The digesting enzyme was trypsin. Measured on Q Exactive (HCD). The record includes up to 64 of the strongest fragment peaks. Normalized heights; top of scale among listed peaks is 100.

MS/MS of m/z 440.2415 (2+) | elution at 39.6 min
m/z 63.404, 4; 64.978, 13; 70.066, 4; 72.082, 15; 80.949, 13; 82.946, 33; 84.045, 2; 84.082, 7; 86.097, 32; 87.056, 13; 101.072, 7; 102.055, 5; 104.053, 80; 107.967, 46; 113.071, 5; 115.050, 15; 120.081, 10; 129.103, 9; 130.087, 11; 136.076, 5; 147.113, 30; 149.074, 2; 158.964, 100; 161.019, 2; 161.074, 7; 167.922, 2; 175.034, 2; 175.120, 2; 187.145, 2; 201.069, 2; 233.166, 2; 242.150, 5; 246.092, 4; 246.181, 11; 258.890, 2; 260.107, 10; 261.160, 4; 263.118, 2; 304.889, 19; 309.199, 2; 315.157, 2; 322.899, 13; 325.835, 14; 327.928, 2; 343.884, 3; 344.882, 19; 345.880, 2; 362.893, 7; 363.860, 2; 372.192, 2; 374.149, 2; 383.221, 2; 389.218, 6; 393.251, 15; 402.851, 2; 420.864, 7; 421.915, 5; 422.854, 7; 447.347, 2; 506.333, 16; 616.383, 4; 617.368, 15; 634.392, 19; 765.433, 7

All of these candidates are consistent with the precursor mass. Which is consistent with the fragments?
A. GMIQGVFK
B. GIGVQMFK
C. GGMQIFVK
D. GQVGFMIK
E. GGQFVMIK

The answer is C, GGMQIFVK. Ion types: b and y; matched: 2 for A, 1 for B, 10 for C, 1 for D and 4 for E.

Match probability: 99%
Peak annotations: 72.08: immonium V, 84.05: immonium Q-NH3, 84.08: immonium K-NH3, 86.10: immonium L/I, 87.06: a2, 101.07: immonium Q, 104.05: immonium M, 115.05: b2, 120.08: immonium F, 129.10: y1-H2O, 130.09: y1-NH3, 147.11: y1, 233.17: internal IF-CO, 242.15: internal QI, 246.09: b3, 246.18: y2, 260.11: internal MQ, 261.16: internal IF, 374.15: b4, 383.22: y6(2+), 389.22: internal QIF, 393.25: y3, 506.33: y4, 617.37: y5-NH3, 634.39: y5, 765.43: y6